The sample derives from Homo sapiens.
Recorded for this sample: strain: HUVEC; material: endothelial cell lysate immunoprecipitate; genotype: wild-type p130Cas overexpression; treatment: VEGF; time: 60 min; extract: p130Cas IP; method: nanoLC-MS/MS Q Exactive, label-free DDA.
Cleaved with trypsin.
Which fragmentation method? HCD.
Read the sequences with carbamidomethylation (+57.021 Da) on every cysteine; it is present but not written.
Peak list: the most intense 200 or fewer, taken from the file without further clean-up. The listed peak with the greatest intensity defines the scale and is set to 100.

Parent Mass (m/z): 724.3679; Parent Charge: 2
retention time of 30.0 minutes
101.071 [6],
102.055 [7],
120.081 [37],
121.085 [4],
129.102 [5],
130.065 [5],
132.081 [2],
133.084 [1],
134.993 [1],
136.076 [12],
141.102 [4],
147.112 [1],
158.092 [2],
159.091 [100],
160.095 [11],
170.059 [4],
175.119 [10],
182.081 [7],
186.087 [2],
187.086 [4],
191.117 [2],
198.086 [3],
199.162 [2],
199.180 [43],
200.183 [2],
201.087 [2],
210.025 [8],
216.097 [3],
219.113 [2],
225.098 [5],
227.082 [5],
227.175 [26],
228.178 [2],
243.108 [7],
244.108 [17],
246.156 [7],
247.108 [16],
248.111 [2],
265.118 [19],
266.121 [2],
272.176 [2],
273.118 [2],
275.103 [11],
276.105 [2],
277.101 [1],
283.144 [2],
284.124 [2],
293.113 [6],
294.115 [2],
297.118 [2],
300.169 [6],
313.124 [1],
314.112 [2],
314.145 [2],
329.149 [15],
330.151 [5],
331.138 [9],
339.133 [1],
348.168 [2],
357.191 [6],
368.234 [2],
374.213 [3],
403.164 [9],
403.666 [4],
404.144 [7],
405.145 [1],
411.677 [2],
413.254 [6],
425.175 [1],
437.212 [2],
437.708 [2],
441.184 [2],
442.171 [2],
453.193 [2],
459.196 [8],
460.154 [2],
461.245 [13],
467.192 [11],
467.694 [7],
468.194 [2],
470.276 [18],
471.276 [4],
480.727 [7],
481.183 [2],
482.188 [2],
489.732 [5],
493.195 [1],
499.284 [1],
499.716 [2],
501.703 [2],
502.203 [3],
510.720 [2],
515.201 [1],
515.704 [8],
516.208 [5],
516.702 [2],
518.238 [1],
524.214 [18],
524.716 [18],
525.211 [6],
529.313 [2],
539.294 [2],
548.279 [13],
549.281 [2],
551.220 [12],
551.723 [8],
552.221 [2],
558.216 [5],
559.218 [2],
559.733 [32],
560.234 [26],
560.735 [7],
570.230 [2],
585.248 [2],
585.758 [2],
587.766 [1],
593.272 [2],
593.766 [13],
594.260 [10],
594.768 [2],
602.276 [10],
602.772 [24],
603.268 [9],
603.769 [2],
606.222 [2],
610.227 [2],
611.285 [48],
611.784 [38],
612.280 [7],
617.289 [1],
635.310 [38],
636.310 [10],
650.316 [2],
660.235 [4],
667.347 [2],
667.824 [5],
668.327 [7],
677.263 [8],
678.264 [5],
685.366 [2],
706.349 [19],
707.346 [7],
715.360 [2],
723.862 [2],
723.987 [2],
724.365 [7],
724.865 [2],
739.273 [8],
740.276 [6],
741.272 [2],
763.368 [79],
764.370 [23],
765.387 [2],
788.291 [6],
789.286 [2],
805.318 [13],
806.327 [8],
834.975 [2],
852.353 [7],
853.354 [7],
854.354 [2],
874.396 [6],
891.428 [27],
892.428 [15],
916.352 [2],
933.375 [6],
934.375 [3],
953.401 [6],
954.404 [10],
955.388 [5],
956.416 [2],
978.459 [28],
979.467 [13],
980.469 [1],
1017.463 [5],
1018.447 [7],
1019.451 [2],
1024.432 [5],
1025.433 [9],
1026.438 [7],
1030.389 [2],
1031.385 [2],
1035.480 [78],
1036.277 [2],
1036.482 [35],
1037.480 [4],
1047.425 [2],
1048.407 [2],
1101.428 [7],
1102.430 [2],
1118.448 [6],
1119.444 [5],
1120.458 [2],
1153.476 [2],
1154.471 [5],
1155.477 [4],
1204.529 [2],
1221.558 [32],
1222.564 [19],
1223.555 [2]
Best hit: LLWGSQGASSSQAR
Probability: 0.99
Alternatives: none found
Share of listed intensity explained: 59%; Cleavages seen: 13 of 13; Protein: SH2 domain-containing protein 3C (SH2D3C, Q8N5H7); Residues whose order the peaks leave open: none
Peak labels:
m/z 159.091: imm(W)
m/z 763.368: y8
m/z 1035.480: y11
m/z 611.285: y12++
m/z 199.180: a2
m/z 635.310: y6
m/z 611.784: y12++ isotope
m/z 1036.482: y11 isotope
m/z 1221.558: y12
m/z 978.459: y10
m/z 891.428: y9
m/z 227.175: b2
m/z 602.772: y12-NH3++
m/z 764.370: y8 isotope
m/z 1222.564: y12 isotope
m/z 706.349: y7
m/z 470.276: b4
m/z 244.108: int. WG
m/z 892.428: y9 isotope
m/z 548.279: y5
m/z 461.245: y4
m/z 979.467: y10 isotope
m/z 160.095: imm(W) isotope
m/z 602.276: y12-H2O++
m/z 636.310: y6 isotope
m/z 175.119: y1
m/z 603.268: y12-NH3++ isotope
m/z 331.138: int. WGS
m/z 459.196: int. WGSQ
m/z 1018.447: y11-NH3
m/z 480.727: y10-H2O++
m/z 246.156: y2
m/z 668.327: y13++ isotope
m/z 612.280: y12++ 2nd isotope
m/z 724.365: parent++
m/z 707.346: y7 isotope
m/z 357.191: y3-NH3
m/z 413.254: b3
m/z 101.071: imm(Q)
m/z 874.396: y9-NH3
m/z 300.169: int. LW
m/z 489.732: y10++
m/z 667.824: y13++
m/z 1017.463: y11-H2O
m/z 471.276: b4 isotope
m/z 1037.480: y11 2nd isotope
m/z 198.086: int. SQ-H2O
m/z 374.213: y3
m/z 216.097: int. SQ
m/z 200.183: a2 isotope
m/z 724.865: parent++ isotope
m/z 437.212: y9-H2O++
m/z 715.360: parent-H2O++
m/z 549.281: y5 isotope
m/z 272.176: int. LW-CO
m/z 539.294: b5-H2O
m/z 603.769: y12-NH3++ 2nd isotope
m/z 685.366: b6
m/z 273.118: int. GSQ
m/z 228.178: b2 isotope
m/z 1204.529: y12-NH3
m/z 158.092: y1-NH3
m/z 1019.451: y11-NH3 isotope
m/z 186.087: int. QG
m/z 437.708: y9-NH3++
m/z 980.469: y10 2nd isotope